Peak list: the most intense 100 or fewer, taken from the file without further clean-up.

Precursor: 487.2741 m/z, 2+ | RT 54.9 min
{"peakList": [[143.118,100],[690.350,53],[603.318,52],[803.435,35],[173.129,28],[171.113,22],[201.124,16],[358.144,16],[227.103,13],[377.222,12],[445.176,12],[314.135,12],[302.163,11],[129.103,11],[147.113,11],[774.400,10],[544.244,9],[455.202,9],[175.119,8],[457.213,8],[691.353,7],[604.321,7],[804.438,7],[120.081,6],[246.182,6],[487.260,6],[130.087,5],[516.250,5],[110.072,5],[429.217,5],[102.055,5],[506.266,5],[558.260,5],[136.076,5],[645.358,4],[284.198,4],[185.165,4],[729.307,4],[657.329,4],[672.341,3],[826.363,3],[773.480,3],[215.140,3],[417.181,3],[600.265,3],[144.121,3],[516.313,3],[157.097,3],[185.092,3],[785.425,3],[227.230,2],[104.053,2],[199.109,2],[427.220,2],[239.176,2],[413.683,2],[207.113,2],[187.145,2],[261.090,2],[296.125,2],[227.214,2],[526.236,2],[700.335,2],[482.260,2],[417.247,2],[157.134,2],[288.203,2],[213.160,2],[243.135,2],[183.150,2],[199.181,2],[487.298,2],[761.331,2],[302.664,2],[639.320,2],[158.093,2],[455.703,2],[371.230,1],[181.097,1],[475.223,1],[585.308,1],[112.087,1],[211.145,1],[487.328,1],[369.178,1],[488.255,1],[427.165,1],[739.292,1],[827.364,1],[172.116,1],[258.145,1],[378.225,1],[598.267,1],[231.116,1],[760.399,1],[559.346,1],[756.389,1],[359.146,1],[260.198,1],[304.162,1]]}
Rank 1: GIISPEMVK
ID confidence: confident
PTMs: none | Molecular formula: C43H76N10O13S | Monoisotopic mass: 972.5314 Da | Precursor mass error: +2.3 ppm | Share of listed intensity explained: 75% | Bonds covered: 7 of 8 | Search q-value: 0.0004 | Species: Danio rerio | Precursor neutral mass: 972.534 Da | Residues whose order the peaks leave open: G1-I2
Peak labels:
y(1): 147.113
y(2): 246.182
y(3): 377.222
y(4): 506.266
y(5): 603.318
y(5)^2: 302.163
y(6): 690.350
y(7): 803.435
b(2): 171.113
b(3): 284.198
b(4): 371.230
y(1)-H2O: 129.103
y(1)-NH3: 130.087
y(4)-H2O: 488.255
y(5)-H2O: 585.308
y(6)-H2O: 672.341
y(7)-H2O: 785.425
a(2): 143.118
int SP-CO: 157.097
int IS-CO: 173.129
int SP: 185.092
int PE-CO: 199.109
int IS: 201.124
int PE: 227.103
int MV: 231.116
int EM: 261.090
int SPE-H2O: 296.125
int SPE: 314.135
int PEM: 358.144
int ISPE: 427.220
int SPEM: 445.176
int PEMV: 457.213
imm. E: 102.055
imm. M: 104.053
a(2) isotope: 144.121
b(2) isotope: 172.116
y(5)^2 isotope: 302.664
int PEM isotope: 359.146
y(3) isotope: 378.225
y(5) isotope: 604.321
y(6) isotope: 691.353
y(7) isotope: 804.438

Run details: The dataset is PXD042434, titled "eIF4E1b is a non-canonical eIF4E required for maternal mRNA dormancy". Derived from Danio rerio. The peptides come from proteins digested with trypsin. Fragmented using HCD.